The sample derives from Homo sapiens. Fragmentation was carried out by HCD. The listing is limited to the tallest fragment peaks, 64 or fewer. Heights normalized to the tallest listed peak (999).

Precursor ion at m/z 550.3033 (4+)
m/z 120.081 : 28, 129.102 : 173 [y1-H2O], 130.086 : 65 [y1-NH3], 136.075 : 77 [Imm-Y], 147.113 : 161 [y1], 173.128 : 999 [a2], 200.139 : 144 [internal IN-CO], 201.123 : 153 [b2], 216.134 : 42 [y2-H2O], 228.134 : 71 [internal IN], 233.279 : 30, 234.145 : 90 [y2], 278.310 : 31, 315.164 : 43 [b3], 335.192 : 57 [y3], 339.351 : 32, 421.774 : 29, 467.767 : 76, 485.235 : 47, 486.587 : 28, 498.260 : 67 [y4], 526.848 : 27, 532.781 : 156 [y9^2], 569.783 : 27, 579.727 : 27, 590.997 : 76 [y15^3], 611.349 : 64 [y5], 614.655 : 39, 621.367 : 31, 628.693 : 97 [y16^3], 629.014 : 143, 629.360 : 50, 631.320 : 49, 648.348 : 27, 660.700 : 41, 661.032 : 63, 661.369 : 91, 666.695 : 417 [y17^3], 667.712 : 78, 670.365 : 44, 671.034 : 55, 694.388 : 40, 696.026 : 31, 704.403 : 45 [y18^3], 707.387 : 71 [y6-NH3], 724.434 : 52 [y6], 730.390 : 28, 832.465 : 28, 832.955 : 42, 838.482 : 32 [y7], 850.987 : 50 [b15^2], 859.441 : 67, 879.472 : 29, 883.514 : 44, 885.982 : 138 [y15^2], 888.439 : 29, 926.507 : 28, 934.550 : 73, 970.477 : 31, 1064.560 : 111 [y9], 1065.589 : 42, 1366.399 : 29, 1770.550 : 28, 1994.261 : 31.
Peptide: SINIAHRDVKPENLLYTSK
Reliability: 0.99
Other possibilities: -
Elemental formula: C97H160N28O30
Theoretical neutral mass: 2197.1855 Da
Precursor error: -0.6 ppm
Share of listed intensity explained: 67%
Bonds covered: 12 of 18
From protein: MAP kinase-activated protein kinase 2 (MAPKAPK2, P49137)
Protein positions: 179-197
Protein's organism: Homo sapiens
Precursor neutral mass: 2197.184 Da